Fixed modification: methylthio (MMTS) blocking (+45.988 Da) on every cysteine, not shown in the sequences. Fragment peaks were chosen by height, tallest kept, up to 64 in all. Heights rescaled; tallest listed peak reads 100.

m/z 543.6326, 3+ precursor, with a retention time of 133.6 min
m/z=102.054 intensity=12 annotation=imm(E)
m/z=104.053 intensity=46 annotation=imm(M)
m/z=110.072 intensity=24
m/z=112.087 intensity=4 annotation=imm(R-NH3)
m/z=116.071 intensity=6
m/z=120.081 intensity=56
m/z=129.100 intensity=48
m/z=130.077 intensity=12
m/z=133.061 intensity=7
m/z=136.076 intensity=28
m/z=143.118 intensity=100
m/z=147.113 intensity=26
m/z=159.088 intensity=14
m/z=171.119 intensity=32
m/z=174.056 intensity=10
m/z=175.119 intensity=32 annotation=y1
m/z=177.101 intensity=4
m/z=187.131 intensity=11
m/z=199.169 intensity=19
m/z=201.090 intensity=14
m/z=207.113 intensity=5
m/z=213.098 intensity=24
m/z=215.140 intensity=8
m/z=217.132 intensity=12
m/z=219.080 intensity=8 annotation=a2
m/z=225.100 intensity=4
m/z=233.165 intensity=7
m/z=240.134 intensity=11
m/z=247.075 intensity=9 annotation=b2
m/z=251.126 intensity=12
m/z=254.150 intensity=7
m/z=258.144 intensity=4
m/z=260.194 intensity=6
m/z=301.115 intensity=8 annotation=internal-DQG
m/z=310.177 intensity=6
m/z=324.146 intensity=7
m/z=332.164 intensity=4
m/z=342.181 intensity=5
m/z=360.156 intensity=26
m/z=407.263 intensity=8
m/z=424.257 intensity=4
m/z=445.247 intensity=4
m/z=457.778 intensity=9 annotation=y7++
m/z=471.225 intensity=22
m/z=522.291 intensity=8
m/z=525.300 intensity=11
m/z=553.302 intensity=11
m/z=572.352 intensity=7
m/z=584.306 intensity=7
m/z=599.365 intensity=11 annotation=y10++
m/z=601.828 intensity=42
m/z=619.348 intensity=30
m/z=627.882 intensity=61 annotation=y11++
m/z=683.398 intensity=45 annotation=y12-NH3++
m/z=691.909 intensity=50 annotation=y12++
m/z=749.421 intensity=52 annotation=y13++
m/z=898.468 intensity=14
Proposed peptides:
#1 MDQGIGLVLEELRR	90%
Modified residues: none
Molecular formula: C69H121N21O22S
Explained intensity: 33%
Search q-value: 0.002
Protein: N-sulfoglucosamine sulfohydrolase (SGSH, A0A8V1AHD9)
Observed mass: 1627.876 Da

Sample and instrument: Source species: Gallus gallus. Recorded for this sample: strain: specific-pathogen-free White Leghorn; material: spleen; time: 4 days post-infection. Proteolysis: trypsin. Data were collected on Q Exactive.